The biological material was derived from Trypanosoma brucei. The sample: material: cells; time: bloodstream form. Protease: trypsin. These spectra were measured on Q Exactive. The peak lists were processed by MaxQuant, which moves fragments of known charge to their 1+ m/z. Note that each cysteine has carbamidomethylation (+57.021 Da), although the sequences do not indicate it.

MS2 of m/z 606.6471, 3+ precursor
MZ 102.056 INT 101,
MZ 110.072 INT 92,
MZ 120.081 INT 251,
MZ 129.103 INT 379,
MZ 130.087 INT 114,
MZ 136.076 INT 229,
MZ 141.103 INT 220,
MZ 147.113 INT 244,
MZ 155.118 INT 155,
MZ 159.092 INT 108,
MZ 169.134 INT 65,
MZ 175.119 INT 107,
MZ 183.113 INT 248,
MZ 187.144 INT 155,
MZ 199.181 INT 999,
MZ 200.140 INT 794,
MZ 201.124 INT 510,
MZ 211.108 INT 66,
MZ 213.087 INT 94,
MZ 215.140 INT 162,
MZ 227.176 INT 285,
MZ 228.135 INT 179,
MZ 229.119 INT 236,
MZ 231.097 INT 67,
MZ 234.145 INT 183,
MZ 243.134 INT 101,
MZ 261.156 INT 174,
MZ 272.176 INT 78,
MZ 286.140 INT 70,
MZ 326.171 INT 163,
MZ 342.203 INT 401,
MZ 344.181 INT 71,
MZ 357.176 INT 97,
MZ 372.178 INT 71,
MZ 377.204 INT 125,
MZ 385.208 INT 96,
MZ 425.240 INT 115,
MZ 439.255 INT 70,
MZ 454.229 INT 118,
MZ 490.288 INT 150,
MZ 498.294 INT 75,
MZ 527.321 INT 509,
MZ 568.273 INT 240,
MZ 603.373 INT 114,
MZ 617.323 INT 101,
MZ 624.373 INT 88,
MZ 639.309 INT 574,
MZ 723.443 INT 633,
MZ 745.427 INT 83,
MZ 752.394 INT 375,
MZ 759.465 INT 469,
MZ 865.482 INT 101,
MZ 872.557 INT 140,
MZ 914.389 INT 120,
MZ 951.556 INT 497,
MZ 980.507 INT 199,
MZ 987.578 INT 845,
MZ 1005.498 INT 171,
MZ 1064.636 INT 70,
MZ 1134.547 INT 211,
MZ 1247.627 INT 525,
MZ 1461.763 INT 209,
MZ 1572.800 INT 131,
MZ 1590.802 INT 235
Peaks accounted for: imm E 102.056; y1-H2O 129.103; y1-NH3 130.087; y1 147.113; a2 200.140; b2-NH3 211.108; b2 228.135; y2 261.156; int LET-H2O 326.171; int LET 344.181; b3 357.176; int LEE 372.178; y5 617.323; y6 745.427; y8 1005.498; y9 1134.547; y10 1247.627; y12 1461.763; y13-H2O 1572.800; y13 1590.802
Assignment: NLETILEEMKQEVNK (confidence 99%)
PTMs: none
Elemental formula: C77H132N20O28S
Error: -2.5 ppm
Intensity explained: 28%
Bond coverage: 9 of 14
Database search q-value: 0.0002